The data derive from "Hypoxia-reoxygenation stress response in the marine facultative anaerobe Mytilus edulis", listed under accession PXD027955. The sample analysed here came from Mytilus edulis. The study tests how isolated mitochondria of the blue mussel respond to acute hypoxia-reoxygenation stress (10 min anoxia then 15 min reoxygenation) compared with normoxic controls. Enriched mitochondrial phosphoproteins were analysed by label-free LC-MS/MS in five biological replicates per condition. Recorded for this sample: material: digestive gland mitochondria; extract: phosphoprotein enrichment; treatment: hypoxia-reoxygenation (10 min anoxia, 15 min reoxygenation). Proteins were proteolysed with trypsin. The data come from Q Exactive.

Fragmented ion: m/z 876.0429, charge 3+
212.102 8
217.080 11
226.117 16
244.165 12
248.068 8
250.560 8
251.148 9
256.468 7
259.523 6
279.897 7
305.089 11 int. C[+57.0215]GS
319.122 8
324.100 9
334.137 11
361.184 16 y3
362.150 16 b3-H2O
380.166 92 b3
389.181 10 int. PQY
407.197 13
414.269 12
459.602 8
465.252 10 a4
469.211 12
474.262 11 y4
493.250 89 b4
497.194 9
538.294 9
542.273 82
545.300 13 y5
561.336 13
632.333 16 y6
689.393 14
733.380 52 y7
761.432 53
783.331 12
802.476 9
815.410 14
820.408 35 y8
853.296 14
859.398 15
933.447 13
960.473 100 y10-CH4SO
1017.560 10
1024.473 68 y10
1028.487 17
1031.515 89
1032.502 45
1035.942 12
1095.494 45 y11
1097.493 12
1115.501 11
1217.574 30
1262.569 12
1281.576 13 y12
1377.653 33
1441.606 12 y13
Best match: NQHIPQYC[+57.0215]GSC[+57.0215]WAM[+15.9949]GSTSALADR
Est. probability: 98%
Modified residues: carbamidomethylation on C8, carbamidomethylation on C11 and oxidation on M14
Elemental formula: C108H164N34O37S3
Calculated monoisotopic mass: 2625.1159 Da
Share of listed intensity explained: 47%
Bond coverage: 12 of 22
Measured neutral mass: 2625.107 Da